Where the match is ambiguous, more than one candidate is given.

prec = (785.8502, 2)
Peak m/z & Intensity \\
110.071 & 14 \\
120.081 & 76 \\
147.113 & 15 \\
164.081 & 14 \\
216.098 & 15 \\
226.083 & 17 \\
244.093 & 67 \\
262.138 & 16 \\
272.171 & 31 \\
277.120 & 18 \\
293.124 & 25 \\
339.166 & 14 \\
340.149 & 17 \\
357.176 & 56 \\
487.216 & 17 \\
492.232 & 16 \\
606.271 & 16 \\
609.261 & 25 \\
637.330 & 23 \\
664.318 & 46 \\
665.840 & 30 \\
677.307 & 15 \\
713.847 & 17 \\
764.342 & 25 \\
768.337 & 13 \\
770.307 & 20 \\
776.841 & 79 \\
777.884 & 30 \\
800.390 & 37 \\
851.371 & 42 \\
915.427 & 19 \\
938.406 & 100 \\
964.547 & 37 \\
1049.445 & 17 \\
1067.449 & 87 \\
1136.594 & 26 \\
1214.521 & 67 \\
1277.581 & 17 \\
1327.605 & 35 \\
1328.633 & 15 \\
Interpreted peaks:
120.08 imm F
147.11 y1
216.10 a2
226.08 b2-H2O
244.09 b2
262.14 y2
277.12 internal FE
339.17 b3-H2O
340.15 b3-NH3
357.18 b3
487.22 b4-NH3
492.23 y4
606.27 y5
677.31 y6
764.34 y7
776.84 precursor-H2O++
851.37 y8
938.41 y9
1049.45 y10-H2O
1067.45 y10
1214.52 y11
1327.61 y12
Best hit: QDLFESSSANTEDK (prob. 99%)
Modifications: none
Theoretical neutral mass: 1569.6795 Da
Mass error: +4.1 ppm
Backbone bonds with an ion: 11 of 13
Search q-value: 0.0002
Measured neutral mass: 1569.686 Da

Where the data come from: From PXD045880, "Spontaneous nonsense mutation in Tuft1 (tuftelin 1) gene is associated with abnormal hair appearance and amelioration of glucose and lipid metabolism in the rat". Sample origin: Rattus norvegicus. The sample: strain: BXH6 recombinant inbred; material: liver; genotype: wild type. Digestion: trypsin. Spectra from Orbitrap Exploris 480, fragmentation method HCD.